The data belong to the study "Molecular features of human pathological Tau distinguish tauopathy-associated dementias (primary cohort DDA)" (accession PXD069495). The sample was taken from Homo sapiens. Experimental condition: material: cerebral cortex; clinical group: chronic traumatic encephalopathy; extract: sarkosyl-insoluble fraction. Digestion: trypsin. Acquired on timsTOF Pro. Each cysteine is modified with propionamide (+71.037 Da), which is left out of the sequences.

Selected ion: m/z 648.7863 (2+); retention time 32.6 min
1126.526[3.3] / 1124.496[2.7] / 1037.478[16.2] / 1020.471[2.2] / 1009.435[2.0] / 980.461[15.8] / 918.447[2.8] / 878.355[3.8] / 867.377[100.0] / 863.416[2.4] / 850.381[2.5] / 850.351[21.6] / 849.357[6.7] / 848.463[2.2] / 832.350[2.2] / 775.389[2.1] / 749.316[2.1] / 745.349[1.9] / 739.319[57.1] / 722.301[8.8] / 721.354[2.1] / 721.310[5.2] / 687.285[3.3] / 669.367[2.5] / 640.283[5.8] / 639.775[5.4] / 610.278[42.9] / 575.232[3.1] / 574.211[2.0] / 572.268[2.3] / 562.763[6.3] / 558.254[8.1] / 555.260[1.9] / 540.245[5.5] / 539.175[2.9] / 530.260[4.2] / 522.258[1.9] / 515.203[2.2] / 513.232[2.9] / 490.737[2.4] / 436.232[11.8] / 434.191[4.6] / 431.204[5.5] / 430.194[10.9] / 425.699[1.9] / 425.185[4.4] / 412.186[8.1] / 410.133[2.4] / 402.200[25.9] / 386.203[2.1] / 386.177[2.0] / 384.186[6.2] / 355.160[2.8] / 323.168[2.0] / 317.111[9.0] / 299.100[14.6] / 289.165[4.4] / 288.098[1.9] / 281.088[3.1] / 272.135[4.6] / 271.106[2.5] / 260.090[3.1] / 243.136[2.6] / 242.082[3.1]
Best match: GDSGIQECFNR [near certain]
Modified residues: only the fixed ones; Chemical formula: C52H81N17O20S; Explained intensity: 84%; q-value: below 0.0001; Species: Homo sapiens; Neutral mass: 1295.558 Da; Termini: one end was not made by the enzyme; Residues whose order the peaks leave open: G1-D2, N10-R11
Peak annotations: {"289.165": "y2", "436.232": "y3", "610.278": "y4", "739.319": "y5", "867.377": "y6", "434.191": "y6++", "980.461": "y7", "490.737": "y7++", "1037.478": "y8", "1124.496": "y9", "562.763": "y9++", "260.090": "b3", "317.111": "b4", "430.194": "b5", "558.254": "b6", "687.285": "b7", "272.135": "y2-NH3", "721.310": "y5-H2O", "722.301": "y5-NH3", "849.357": "y6-H2O", "850.351": "y6-NH3", "425.185": "y6-H2O++", "1020.471": "y8-NH3", "242.082": "b3-H2O", "299.100": "b4-H2O", "412.186": "b5-H2O", "540.245": "b6-H2O", "402.200": "a5", "530.260": "a6", "639.775": "prec-H2O++", "640.283": "prec-NH3++", "386.203": "internal-SGIQ"}